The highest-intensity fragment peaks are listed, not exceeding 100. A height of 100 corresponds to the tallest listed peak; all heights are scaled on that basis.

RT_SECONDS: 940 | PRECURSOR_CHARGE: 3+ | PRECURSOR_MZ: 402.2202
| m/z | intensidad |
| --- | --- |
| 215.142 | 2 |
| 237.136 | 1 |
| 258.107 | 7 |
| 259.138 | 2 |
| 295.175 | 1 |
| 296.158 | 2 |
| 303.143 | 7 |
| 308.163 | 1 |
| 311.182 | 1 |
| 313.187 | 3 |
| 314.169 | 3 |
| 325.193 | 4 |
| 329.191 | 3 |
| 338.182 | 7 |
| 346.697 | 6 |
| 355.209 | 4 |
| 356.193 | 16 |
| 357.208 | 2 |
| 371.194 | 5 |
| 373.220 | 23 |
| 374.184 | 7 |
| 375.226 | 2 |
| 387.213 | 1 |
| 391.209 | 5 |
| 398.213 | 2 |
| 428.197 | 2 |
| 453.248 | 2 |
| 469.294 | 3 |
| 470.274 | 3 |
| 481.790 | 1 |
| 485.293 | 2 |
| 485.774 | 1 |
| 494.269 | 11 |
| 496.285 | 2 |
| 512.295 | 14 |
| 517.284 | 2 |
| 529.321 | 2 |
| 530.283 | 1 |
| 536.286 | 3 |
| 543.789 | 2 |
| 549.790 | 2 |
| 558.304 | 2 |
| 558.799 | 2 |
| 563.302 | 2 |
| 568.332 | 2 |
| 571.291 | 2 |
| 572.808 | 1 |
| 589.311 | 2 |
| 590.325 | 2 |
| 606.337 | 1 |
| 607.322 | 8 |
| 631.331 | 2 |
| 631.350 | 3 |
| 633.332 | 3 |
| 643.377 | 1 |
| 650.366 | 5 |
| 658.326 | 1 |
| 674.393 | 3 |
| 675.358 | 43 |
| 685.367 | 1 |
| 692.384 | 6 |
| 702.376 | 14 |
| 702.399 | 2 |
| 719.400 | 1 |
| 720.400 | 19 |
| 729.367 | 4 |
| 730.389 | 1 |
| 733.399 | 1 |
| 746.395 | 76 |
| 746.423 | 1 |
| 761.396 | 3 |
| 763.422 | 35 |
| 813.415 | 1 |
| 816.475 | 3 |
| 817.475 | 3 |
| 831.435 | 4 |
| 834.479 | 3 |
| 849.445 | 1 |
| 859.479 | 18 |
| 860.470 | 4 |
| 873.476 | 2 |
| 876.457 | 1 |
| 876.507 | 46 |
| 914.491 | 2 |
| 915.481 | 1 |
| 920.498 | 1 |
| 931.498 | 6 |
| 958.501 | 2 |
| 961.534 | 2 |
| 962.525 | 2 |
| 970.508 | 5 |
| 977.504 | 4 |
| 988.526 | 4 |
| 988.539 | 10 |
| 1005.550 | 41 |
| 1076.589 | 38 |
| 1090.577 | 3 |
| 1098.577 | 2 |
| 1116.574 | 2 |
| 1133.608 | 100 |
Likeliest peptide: AGAEIAYRPTR
Certainty: near certain
Alternative assignments: nothing close
Modified residues: none
Precursor error: +2.3 ppm
Protein match: Aconitate hydratase (acnA, Q57FS8)
Protein positions: 77-87
Organism: Brucella abortus
Order not fixed by the main ion series: P9-R11
Marked peaks: {"int. GAE": 258.107, "y2-NH3": 259.138, "int. AEI": 314.169, "y5-NH3++": 338.182, "y5++": 346.697, "y3-H2O": 355.209, "y3-NH3": 356.193, "int. GAEI": 371.194, "y3": 373.220, "int. AYR": 391.209, "y8-H2O++": 494.269, "y4-NH3": 512.295, "y4": 529.321, "y9-NH3++": 530.283, "y10-H2O++": 558.304, "y10-NH3++": 558.799, "b7-H2O": 658.326, "y5-NH3": 675.358, "y5": 692.384, "y6-NH3": 746.395, "y6": 763.422, "y7-NH3": 859.479, "y7": 876.507, "y8-NH3": 988.526, "y8": 1005.550, "y9": 1076.589, "y10-NH3": 1116.574, "y10": 1133.608}

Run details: The analysed material came from Brucella abortus. The sample: material: cell lysate; extract: Strep-tag affinity pull-down of MpcA (MagStrep XT beads). Protein digestion was performed with trypsin. Instrument used: timsTOF Pro.